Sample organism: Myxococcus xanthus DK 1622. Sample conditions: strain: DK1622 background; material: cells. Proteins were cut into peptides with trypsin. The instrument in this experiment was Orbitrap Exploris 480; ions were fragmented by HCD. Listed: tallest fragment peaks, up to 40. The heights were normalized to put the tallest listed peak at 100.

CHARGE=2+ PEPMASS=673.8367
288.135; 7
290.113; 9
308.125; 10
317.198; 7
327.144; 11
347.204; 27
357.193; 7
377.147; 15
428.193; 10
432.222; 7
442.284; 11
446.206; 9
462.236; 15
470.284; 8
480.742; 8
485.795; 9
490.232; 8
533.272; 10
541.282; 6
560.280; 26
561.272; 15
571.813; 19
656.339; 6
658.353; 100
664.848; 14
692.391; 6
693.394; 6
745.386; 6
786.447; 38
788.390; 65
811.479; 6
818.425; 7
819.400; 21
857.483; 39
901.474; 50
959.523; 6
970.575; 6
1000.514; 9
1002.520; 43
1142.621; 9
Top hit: GTWTLEVQDAAR - high
Mods: none; Calculated monoisotopic mass: 1345.6626 Da; Explained intensity: 34%; Backbone bonds with an ion: 6 of 11; Protein's organism: Myxococcus xanthus; Stretches of unproven order: G1-W3, E6-V7, A10-R12
Ions assigned:
- y3, 317.198
- b3-H2O, 327.144
- b4-H2O, 428.193
- y4, 432.222
- b4, 446.206
- b5-H2O, 541.282
- y5, 560.280
- y7, 788.390
- y8, 901.474
- y9, 1002.520